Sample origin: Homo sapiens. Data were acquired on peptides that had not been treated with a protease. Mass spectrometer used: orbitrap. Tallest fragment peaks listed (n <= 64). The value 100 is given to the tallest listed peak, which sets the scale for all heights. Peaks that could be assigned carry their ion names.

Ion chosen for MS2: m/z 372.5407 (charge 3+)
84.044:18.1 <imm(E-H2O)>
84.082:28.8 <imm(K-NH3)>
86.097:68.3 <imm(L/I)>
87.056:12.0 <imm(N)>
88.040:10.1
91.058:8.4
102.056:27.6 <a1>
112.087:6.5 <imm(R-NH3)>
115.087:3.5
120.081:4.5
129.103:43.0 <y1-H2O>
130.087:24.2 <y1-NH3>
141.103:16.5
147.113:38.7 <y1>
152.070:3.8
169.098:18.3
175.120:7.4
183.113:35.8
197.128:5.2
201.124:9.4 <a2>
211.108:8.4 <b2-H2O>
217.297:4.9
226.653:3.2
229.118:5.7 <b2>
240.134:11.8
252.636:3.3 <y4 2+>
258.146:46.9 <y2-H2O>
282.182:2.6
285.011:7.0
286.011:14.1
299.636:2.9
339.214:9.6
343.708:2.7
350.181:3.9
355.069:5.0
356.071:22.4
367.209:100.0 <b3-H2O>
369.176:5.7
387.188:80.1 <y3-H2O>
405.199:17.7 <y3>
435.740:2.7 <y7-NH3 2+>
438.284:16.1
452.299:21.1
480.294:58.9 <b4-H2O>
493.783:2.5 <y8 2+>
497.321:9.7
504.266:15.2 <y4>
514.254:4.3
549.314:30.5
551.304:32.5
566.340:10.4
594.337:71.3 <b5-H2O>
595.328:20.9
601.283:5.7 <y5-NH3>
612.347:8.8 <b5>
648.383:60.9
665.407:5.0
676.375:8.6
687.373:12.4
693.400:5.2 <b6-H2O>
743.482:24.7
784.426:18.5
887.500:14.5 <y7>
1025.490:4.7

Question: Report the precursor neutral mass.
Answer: Using (m/z − 1.00728) × 3, the mass is 1114.600 Da.

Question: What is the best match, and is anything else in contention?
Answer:
  EVRLNVEEK - 0.99

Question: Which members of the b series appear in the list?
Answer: b2 and b5.